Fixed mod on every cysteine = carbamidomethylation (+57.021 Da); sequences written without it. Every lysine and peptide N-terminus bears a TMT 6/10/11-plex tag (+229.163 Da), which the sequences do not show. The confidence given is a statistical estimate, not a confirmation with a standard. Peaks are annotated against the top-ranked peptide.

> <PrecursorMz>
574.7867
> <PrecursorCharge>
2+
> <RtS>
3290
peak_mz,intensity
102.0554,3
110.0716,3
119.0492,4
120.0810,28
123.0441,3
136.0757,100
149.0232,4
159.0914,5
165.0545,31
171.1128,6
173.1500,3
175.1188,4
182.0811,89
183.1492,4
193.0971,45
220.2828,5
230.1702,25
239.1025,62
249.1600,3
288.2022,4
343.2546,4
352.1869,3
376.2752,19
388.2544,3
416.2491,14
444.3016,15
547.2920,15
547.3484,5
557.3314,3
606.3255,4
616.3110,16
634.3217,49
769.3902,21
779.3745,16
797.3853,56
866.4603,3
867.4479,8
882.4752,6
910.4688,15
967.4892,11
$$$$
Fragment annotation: 182.0811 y1 +Y, 239.1025 y2 +G, 352.1869 y3 +L, 416.2491 b1 +W, 547.2920 b2 +M, 634.3217 b3 +S, 797.3853 b4 +Y, 910.4688 b5 +L, 967.4892 b6 +G, 616.3110 b3-H2O, 779.3745 b4-H2O, 388.2544 a1, 606.3255 a3, 769.3902 a4, 882.4752 a5, 171.1128 internal LG, 136.0757 Imm-Y, 159.0914 Imm-W, 230.1702 cleaved tag
Assignment: WMSYLGY
Confidence in the match: 0.99
PTMs: only the fixed ones | Matched intensity: 72% | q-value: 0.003 | Observed mass: 1147.559 Da | Specificity: one end was not made by the enzyme

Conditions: Taxon: Oceanidesulfovibrio marinus. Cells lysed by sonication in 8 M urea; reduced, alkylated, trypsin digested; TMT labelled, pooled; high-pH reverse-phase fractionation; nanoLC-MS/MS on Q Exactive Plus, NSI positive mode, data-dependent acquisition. The sample: run type: fraction series; strain: CS1; material: cells. The proteins underwent trypsin digestion. Acquisition details: instrument Q Exactive Plus, fragmentation HCD.